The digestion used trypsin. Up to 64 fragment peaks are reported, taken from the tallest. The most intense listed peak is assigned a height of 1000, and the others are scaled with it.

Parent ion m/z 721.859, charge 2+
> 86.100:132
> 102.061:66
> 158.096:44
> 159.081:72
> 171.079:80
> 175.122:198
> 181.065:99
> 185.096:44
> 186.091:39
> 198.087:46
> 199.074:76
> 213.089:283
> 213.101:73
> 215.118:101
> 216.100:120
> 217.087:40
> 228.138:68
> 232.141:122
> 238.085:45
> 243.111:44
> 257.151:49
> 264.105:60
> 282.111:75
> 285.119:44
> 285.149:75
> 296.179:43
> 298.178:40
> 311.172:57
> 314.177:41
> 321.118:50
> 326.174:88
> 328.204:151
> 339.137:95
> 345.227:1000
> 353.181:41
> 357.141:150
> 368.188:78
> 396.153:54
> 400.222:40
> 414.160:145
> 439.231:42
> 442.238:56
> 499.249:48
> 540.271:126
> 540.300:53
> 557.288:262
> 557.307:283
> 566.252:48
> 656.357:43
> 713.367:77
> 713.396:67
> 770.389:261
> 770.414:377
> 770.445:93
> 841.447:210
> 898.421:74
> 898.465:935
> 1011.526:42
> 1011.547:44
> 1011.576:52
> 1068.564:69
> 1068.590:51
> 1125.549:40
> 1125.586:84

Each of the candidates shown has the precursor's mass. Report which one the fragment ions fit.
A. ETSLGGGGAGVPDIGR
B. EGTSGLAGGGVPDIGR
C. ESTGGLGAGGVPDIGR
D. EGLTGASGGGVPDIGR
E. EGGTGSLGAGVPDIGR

Answer: C
Tally of matched b and y ions: 9 for A, 10 for B, 13 for C, 7 for D and 7 for E.

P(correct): 99%
Identified fragments: y1 = 175.122, y2 = 232.141, y3 = 345.227, y5 = 557.307, y6 = 656.357, y7 = 713.396, y8 = 770.414, y9 = 841.447, y10 = 898.465, y11 = 1011.547, y12 = 1068.590, y13 = 1125.586, b2 = 217.087, y1-NH3 = 158.096, y2-NH3 = 215.118, y3-NH3 = 328.204, y4-H2O = 442.238, y5-NH3 = 540.271, b2-H2O = 199.074, b4-H2O = 357.141, b5-H2O = 414.160, p-NH3²⁺ = 713.367, internal TG = 159.081, internal PD-CO = 185.096, internal GAG = 186.091, internal TGG-H2O = 198.087, internal PD = 213.089, internal TGG = 216.100, internal GGL = 228.138, internal GAGG = 243.111, internal GGVP = 311.172, internal PDI = 326.174